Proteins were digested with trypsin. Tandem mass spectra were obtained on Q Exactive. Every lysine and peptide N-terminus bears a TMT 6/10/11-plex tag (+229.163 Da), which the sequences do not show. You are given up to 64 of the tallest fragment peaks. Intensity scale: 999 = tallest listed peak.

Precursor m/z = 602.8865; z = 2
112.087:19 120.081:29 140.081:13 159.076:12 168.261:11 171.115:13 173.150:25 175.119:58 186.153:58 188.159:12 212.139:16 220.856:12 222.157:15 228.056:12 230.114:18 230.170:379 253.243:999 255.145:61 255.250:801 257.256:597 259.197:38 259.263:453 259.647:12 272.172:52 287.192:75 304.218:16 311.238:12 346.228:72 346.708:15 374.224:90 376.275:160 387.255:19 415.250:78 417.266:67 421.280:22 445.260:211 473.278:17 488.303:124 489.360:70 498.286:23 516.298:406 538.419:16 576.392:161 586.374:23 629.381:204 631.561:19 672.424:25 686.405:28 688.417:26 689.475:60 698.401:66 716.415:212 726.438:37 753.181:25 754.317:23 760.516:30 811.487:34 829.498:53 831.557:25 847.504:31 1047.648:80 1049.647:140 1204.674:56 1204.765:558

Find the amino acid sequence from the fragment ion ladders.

Precursor record: m/z 602.8865 | charge 2+ | neutral mass 1203.758 Da.

Reading the y ions from the C-terminus, with water plus a proton (19.018) as the start:
y1 376.275: +357.257 = K(+229.16)
y2 489.360: +113.085 = L/I
y3 576.392: +87.032 = S
y4 689.475: +113.083 = L/I
y5 760.516: +71.041 = A
y6 831.557: +71.041 = A
Last y ion to MH+: 373.21 = a gap that could be G + S, after taking off the terminal +229.16

b ladder, read from the N-terminal end, beginning with a proton (1.007):
b1 287.192: +286.185 = G with the terminal +229.16
b2 374.224: +87.032 = S
b3 445.260: +71.036 = A
b4 516.298: +71.038 = A
b5 629.381: +113.083 = L/I
b6 716.415: +87.034 = S
b7 829.498: +113.083 = L/I
Remainder from the last b ion to MH+ minus water: 357.26 = K(+229.16)

The peptide GSAALSIK is the match, with a theoretical mass of 1203.759 Da. Telling L from I takes more than these masses.

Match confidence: 0.99
Assignments: 230.11 int(SAA) | 230.17 intact tag | 259.20 a1 | 287.19 b1 | 346.23 a2 | 374.22 b2 | 376.28 y1 | 417.27 a3 | 445.26 b3 | 488.30 a4 | 489.36 y2 | 498.29 b4-H2O | 516.30 b4 | 576.39 y3 | 629.38 b5 | 688.42 a6 | 689.48 y4 | 698.40 b6-H2O | 716.42 b6 | 760.52 y5 | 811.49 b7-H2O | 829.50 b7 | 831.56 y6 | 1204.77 prec